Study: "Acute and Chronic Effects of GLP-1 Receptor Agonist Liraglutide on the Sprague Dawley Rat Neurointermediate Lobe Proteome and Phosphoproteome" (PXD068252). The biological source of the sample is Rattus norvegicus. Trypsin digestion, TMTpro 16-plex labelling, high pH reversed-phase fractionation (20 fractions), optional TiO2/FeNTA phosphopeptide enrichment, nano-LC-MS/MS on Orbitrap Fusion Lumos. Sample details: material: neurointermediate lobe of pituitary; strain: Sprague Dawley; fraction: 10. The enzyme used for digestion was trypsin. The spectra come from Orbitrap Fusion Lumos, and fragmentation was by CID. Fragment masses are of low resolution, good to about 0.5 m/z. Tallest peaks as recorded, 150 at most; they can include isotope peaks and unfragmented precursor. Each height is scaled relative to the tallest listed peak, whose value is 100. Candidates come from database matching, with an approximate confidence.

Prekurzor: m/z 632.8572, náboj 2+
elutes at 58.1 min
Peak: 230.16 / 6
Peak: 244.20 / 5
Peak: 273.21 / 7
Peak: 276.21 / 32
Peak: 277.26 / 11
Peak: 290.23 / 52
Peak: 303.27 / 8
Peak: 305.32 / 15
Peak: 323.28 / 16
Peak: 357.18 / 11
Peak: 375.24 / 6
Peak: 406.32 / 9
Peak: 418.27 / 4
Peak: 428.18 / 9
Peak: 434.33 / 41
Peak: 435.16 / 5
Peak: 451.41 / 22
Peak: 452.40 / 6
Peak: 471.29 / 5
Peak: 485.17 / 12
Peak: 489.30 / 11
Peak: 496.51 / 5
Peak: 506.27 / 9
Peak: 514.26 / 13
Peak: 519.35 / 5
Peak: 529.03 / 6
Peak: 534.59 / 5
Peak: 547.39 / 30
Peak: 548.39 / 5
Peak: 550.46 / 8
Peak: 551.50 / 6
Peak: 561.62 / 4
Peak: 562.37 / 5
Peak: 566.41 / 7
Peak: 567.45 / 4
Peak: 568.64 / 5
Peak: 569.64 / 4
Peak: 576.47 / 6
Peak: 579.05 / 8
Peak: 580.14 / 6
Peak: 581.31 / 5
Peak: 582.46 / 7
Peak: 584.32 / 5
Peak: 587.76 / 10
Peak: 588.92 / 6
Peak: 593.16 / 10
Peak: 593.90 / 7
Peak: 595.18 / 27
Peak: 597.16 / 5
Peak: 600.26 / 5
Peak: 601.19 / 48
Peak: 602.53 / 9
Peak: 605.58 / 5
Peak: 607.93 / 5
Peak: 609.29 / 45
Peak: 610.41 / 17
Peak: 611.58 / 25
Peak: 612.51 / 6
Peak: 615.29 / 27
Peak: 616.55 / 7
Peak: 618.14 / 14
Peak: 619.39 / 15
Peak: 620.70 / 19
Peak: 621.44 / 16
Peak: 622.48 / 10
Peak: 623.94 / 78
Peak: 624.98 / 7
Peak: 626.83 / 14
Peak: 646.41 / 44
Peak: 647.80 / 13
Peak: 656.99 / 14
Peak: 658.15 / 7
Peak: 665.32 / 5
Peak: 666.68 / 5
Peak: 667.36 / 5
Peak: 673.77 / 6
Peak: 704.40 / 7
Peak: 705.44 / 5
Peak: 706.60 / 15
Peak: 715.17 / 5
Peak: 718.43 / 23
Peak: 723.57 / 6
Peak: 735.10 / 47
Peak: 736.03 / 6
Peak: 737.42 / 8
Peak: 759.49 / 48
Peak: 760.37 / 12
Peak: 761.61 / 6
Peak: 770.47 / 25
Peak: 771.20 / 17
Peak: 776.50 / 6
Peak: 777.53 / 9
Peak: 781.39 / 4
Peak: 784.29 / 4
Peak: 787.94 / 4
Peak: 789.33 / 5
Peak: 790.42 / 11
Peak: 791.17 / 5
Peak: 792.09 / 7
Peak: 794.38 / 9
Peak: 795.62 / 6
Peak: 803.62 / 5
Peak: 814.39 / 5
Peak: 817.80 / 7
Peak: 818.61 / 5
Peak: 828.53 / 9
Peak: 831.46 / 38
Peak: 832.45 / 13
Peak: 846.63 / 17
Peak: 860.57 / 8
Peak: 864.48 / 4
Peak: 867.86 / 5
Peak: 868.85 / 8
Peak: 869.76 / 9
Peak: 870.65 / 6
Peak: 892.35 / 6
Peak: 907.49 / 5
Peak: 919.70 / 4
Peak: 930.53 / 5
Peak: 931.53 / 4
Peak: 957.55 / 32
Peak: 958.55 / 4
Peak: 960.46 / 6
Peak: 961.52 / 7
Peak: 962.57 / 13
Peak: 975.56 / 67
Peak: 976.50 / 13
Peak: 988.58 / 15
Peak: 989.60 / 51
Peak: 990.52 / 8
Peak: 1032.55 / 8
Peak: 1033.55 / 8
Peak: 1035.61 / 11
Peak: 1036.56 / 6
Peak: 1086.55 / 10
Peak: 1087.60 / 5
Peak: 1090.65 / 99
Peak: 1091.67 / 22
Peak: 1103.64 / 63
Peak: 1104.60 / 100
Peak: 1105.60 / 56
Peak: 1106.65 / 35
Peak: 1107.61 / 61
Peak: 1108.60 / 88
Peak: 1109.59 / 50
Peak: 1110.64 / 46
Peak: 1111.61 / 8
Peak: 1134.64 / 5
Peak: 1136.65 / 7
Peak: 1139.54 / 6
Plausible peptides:
- [+304.2071]-EIVLSEDR - very likely, 90%
- [+304.2071]-ELVLSEDR - long shot, 10%
Mass alone cannot separate the I and L versions.
Modified residues: a TMTpro tag on the N-terminus
Precursor mass error: +0.3 ppm
Intensity explained: 29%
Cleavages seen: 7 of 7
Matched peaks (best match): 290.23 -> y2, 406.32 -> a1, 434.33 -> b1, 435.16 -> b1 isotope, 506.27 -> y4, 519.35 -> a2, 547.39 -> b2, 548.39 -> b2 isotope, 619.39 -> y5, 623.94 -> parent-H2O^2, 646.41 -> b3, 718.43 -> y6, 759.49 -> b4, 760.37 -> b4 isotope, 828.53 -> b5-H2O, 831.46 -> y7, 832.45 -> y7 isotope, 846.63 -> b5, 957.55 -> b6-H2O, 958.55 -> b6-H2O isotope, 975.56 -> b6, 976.50 -> b6 isotope, 1090.65 -> b7, 1091.67 -> b7 isotope